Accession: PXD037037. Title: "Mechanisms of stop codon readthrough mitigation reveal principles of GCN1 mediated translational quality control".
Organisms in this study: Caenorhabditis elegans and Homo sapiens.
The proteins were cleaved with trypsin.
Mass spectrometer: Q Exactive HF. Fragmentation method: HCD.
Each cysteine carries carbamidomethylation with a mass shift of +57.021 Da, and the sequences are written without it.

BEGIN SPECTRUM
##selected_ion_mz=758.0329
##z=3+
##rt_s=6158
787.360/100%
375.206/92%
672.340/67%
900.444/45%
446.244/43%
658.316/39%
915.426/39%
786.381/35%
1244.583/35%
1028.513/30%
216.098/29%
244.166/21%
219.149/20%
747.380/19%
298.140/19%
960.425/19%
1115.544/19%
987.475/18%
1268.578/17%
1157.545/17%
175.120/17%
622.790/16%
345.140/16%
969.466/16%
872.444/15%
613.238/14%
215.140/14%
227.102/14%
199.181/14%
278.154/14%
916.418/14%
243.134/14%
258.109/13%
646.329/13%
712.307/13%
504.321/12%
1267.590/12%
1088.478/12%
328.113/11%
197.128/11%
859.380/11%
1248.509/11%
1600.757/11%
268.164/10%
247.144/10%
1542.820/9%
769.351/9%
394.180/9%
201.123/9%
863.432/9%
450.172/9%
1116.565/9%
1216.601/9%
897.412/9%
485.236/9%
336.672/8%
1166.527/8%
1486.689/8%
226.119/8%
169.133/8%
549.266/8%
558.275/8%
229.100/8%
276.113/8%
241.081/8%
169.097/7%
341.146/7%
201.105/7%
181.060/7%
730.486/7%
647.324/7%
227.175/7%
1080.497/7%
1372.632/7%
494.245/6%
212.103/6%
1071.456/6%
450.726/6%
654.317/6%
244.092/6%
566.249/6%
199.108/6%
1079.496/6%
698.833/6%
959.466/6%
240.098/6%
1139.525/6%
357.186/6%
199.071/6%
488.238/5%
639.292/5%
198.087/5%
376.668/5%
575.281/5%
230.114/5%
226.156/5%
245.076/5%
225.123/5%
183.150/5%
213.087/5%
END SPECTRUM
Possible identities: {"LRDGTDEISQELENPEAPMK": "99%"}
Modified residues: none | Chemical formula: C94H154N26O37S | Protein's organism: Caenorhabditis elegans | Neutral mass: 2271.077 Da
Annotated peaks: int AP = 169.097, int SQ-H2O = 198.087, int PE-CO = 199.108, int PM-CO = 201.105, int IS = 201.123, int NP = 212.103, int EI-CO = 215.140, int SQ = 216.098, int EI-H2O = 225.123, int PE = 227.102, int PM = 229.100, int QE-CO = 230.114, int QE-H2O = 240.098, int EI = 243.134, int EN = 244.092, int DE = 245.076, int QE = 258.109, y2 = 278.154, int PEA = 298.140, y6^2 = 336.672, int ENP = 341.146, int SQE = 345.140, y3 = 375.206, b7^2 = 394.180, y4 = 446.244, b8^2 = 450.726, b9-H2O^2 = 485.236, b9^2 = 494.245, b10-H2O^2 = 549.266, b10^2 = 558.275, y5 = 575.281, b11^2 = 622.790, y6-H2O = 654.317, b6 = 658.316, y6 = 672.340, b7-H2O = 769.351, y7 = 786.381, b7 = 787.360, a8 = 872.444, y8-H2O = 897.412, b8 = 900.444, y8 = 915.426, b9-H2O = 969.466, b9 = 987.475, y9 = 1028.513, b10 = 1115.544, y10-H2O = 1139.525, y10 = 1157.545, b11 = 1244.583, y11-H2O = 1267.590, y11-NH3 = 1268.578, y12 = 1372.632, b13 = 1486.689, b14 = 1600.757